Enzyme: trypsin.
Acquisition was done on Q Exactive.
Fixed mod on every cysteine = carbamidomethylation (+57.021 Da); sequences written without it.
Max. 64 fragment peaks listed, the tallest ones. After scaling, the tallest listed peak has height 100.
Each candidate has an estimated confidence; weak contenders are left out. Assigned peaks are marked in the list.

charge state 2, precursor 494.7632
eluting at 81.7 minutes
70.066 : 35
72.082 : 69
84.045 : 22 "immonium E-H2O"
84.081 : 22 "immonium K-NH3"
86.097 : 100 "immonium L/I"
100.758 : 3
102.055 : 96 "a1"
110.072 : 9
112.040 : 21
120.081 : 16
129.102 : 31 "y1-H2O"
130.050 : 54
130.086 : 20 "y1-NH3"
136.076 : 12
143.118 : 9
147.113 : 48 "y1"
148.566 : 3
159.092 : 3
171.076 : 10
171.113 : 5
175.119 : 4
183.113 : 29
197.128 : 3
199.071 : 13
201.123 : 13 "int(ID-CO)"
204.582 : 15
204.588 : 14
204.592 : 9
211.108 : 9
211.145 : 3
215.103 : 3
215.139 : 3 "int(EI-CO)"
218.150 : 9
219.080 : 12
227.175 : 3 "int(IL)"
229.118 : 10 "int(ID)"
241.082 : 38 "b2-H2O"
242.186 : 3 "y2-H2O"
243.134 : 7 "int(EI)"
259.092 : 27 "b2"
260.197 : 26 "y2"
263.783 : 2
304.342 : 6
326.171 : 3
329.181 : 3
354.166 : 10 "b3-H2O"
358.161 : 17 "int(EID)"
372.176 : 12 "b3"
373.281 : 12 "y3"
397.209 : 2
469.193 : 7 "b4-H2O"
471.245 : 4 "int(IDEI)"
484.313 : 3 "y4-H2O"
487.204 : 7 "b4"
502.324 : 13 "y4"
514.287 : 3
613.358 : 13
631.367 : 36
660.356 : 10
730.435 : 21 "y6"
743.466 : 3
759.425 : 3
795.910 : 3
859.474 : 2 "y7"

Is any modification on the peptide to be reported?
No modifications to list.

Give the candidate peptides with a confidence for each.
EEIDEILK
ID confidence: firm

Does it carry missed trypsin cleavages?
It has none.

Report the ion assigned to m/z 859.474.
For m/z 859.474, the assignment is y7: the last 7 residues (EIDEILK), charge 1+.